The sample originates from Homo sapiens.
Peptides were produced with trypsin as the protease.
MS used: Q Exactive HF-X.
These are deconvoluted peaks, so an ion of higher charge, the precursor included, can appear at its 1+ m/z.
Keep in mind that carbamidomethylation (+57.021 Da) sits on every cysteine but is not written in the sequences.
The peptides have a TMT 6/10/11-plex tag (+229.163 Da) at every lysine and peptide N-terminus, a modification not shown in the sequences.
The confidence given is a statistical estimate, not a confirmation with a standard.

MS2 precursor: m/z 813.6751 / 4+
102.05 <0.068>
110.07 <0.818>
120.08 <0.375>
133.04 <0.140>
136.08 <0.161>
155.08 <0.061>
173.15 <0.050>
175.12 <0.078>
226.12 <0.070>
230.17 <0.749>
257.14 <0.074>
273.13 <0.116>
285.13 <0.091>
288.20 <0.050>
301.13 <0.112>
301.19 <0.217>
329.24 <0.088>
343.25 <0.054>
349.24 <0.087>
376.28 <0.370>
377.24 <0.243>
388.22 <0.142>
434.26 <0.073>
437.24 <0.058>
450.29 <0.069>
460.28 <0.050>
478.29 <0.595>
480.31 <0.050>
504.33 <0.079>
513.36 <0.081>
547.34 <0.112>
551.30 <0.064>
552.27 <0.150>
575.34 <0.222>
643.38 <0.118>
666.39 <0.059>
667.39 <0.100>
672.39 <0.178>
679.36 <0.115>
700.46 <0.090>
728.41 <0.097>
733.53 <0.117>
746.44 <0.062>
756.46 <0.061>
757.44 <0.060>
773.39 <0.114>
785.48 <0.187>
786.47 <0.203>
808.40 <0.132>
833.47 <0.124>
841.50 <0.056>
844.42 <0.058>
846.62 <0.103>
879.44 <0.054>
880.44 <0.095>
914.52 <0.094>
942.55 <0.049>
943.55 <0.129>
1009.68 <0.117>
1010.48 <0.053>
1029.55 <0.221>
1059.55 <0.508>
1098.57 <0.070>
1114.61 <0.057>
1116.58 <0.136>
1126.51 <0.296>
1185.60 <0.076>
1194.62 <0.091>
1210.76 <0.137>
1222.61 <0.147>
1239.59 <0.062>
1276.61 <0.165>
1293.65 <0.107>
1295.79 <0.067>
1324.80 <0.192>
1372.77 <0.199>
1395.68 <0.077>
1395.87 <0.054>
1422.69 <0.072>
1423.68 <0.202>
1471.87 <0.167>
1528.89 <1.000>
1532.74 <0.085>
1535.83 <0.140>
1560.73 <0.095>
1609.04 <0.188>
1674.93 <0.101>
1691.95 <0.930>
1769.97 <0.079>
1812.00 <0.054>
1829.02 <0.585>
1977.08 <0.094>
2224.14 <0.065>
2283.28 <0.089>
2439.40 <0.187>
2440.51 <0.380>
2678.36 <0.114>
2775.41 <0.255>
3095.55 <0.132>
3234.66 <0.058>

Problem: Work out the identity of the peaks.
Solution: 376.28 y1, 733.53 y2, 846.62 y3, 1009.68 y4, 1210.76 y6, 1324.80 y7, 1471.87 y8, 1528.89 y9, 1691.95 y10, 1829.02 y11, 377.24 b1, 478.29 b2, 575.34 b3, 672.39 b4, 785.48 b5, 914.52 b6, 1029.55 b7, 1116.58 b8, 1276.61 b9, 1423.68 b10, 1560.73 b11, 1674.93 y10-NH3, 1812.00 y11-NH3, 1059.55 y13-H2O++, 460.28 b2-H2O, 1098.57 b8-H2O, 349.24 a1, 450.29 a2, 547.34 a3, 1395.68 a10, 1532.74 a11, 257.14 int(FH-CO), 273.13 int(HY-CO), 285.13 int(FH), 301.13 int(HY), 437.24 int(PPLE), 552.27 int(PPLED), 102.05 imm. E, 110.07 imm. H, 120.08 imm. F, 133.04 imm. C(cam), 136.08 imm. Y, 230.17 tag ion

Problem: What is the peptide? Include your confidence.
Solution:
1. FTPPLEDSCFHYGFNSNYLKK (99%)

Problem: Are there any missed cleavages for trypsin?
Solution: 1 (after K20).

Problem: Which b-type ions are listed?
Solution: b1, b2, b3, b4, b5, b6, b7, b8, b9, b10 and b11.